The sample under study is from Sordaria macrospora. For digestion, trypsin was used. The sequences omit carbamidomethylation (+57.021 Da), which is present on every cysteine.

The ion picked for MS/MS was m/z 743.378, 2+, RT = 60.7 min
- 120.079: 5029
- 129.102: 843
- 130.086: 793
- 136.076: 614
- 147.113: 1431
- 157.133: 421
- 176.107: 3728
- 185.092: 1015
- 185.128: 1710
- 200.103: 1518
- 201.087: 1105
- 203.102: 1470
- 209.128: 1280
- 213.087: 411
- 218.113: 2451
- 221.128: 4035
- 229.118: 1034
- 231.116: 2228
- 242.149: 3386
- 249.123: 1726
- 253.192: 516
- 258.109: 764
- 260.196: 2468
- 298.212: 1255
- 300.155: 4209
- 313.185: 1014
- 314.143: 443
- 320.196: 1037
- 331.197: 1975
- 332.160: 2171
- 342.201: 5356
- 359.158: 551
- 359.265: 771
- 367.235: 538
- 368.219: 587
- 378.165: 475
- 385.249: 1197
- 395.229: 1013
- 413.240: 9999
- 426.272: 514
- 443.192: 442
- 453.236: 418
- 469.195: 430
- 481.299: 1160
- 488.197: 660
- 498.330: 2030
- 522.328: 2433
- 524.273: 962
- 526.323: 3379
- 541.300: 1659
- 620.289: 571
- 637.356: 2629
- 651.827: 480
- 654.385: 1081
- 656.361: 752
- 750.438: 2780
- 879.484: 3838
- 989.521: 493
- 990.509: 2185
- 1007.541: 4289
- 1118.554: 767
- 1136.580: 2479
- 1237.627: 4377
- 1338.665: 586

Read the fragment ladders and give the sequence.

The precursor appears at m/z 743.378 with charge 2+; its neutral mass is 1484.741 Da.

Take water plus a proton (19.018) as the start and read the y series from the C-terminus:
y1 147.113: +128.095 = K
y2 260.196: +113.083 = L/I
y3 359.265: +99.069 = V
y4 522.328: +163.063 = Y
y5 637.356: +115.028 = D
y6 750.438: +113.082 = L/I
y7 879.484: +129.046 = E
y8 1007.541: +128.057 = Q
y9 1136.580: +129.039 = E
y10 1237.627: +101.047 = T
y11 1338.665: +101.038 = T
Remainder from the last y ion to MH+: 147.08 = F

FTTEQEIDYVLK is the matched peptide, and its calculated mass is 1484.740 Da. Caveat: nothing in these steps tells L from I.

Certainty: 99%
What each peak is: 120.079 [immonium F]; 129.102 [y1-H2O]; 130.086 [y1-NH3]; 136.076 [immonium Y]; 147.113 [y1]; 185.092 [internal TT-H2O]; 203.102 [internal TT]; 221.128 [a2]; 229.118 [internal ID]; 231.116 [b2-H2O]; 249.123 [b2]; 258.109 [internal EQ]; 260.196 [y2]; 332.160 [b3-H2O]; 359.158 [internal TEQ]; 359.265 [y3]; 378.165 [internal DYV]; 488.197 [internal TEQE]; 522.328 [y4]; 637.356 [y5]; 750.438 [y6]; 879.484 [y7]; 989.521 [y8-H2O]; 990.509 [y8-NH3]; 1007.541 [y8]; 1136.580 [y9]; 1237.627 [y10]; 1338.665 [y11]